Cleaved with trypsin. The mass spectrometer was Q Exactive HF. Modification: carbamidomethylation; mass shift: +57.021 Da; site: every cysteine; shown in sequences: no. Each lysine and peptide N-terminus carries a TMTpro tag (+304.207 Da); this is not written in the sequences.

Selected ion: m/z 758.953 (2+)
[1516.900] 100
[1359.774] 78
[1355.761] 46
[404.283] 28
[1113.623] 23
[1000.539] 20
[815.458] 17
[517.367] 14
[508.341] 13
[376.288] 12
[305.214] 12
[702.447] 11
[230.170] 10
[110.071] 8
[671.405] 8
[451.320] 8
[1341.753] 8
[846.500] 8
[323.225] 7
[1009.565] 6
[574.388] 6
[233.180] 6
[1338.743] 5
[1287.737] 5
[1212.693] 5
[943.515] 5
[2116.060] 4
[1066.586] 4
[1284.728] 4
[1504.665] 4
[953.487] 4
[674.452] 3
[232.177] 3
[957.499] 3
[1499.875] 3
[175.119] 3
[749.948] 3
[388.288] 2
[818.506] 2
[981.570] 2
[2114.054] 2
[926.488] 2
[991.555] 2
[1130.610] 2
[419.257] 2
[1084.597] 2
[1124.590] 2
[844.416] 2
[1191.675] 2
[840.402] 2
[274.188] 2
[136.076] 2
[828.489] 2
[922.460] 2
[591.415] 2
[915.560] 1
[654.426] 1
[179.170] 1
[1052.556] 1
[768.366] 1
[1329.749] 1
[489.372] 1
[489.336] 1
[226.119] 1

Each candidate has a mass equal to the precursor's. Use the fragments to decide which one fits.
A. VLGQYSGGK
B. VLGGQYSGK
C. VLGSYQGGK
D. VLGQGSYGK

D fits best. Matches among the b and y ions: 12 for A, 10 for B, 10 for C and 14 for D.

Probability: 0.99
Fragment annotation: imm(Y) (136.076), intact tag (305.214), a1 (376.288), b1 (404.283), y1 (451.320), a2 (489.372), y2 (508.341), b2 (517.367), b3 (574.388), y3 (671.405), a4 (674.452), b4 (702.447), parent-H2O++ (749.948), y5 (815.458), a6 (818.506), b6-H2O (828.489), b6 (846.500), y6-NH3 (926.488), y6 (943.515), a7 (981.570), b7-H2O (991.555), y7 (1000.539), b7 (1009.565), b8 (1066.586), y8 (1113.623), parent (1516.900)